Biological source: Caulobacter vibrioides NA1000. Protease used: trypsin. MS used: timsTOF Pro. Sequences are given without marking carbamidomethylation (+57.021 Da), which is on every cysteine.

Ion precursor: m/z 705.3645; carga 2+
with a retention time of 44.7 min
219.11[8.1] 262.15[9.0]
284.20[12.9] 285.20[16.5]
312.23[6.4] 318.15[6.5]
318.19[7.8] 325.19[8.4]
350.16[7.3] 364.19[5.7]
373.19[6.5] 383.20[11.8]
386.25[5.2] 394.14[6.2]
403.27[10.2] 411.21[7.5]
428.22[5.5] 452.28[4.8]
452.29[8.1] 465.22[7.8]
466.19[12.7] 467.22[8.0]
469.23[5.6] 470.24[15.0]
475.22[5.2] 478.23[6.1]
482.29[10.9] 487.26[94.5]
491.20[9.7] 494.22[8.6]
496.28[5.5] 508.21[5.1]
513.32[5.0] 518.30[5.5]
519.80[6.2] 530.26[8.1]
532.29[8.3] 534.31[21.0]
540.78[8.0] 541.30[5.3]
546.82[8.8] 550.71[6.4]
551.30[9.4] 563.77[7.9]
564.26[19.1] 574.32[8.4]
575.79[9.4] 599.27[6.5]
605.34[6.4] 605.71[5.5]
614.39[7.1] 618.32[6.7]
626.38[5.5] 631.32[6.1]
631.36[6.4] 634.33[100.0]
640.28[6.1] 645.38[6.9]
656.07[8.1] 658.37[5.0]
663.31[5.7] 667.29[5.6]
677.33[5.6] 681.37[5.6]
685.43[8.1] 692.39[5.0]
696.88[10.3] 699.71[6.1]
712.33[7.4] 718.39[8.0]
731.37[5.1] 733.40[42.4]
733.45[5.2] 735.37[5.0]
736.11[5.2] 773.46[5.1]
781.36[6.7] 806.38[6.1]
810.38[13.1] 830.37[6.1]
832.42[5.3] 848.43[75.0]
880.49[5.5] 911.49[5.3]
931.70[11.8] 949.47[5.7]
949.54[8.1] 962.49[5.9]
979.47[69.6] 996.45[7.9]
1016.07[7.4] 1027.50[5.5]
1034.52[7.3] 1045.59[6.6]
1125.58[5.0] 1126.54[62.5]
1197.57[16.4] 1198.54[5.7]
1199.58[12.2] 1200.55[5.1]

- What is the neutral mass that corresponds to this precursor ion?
  1408.714 Da, which is the difference m/z − 1.00728 multiplied by 2.

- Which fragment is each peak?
  262.15 = y2+ +SR; 487.26 = y4+ +PQ; 634.33 = y5+ +F; 733.40 = y6+ +V; 848.43 = y7+ +D; 979.47 = y8+ +M; 1126.54 = y9+ +F; 563.77 = y9++; 1197.57 = y10+ +A; 284.20 = b3+ +VLA; 677.33 = b6+ +FMD; 373.19 = y3-NH3+; 470.24 = y4-NH3+; 350.16 = internal AFM; 394.14 = internal FMD

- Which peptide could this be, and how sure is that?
  VLAFMDVFPQSR
P(correct): 99%
Alternative assignments: none found

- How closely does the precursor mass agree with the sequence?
  The expected m/z is 705.3659, making the error -2.0 ppm.